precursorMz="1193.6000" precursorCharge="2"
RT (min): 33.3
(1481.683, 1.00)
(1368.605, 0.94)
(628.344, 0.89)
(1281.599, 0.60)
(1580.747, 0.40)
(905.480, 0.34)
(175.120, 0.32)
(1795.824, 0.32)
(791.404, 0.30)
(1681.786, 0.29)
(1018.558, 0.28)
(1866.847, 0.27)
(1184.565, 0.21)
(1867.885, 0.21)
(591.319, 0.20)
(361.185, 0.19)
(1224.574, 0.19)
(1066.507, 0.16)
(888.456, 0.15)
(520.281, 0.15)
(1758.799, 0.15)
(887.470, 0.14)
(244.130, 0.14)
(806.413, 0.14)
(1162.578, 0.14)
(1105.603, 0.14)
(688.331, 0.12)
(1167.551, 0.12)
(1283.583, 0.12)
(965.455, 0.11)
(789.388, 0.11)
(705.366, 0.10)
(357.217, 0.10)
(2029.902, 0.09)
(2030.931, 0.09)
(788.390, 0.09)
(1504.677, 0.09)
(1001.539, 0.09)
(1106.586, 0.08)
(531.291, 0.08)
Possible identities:
  KDLYANTVLSGGSTM[Carbamidomethyl]YPGIADR | medium
Matched peaks:
175.120 → y1
244.130 → b2
357.217 → b3
361.185 → y3
520.281 → b4
531.291 → y5
591.319 → b5
628.344 → y6
688.331 → b6-NH3
705.366 → b6
788.390 → b7-H2O
789.388 → b7-NH3
791.404 → y7
806.413 → b7
887.470 → b8-H2O
888.456 → b8-NH3
905.480 → b8
1001.539 → b9-NH3
1018.558 → b9
1105.603 → b10
1167.551 → y10
1224.574 → y11
1281.599 → y12
1368.605 → y13
1481.683 → y14

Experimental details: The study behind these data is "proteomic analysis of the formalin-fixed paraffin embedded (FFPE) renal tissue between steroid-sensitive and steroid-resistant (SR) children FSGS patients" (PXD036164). Taxon: Homo sapiens. The sample: material: kidney biopsy, formalin-fixed paraffin-embedded; clinical group: focal segmental glomerulosclerosis (children). The protease here was trypsin. Mass spectrometer Q Exactive HF, fragmentation HCD.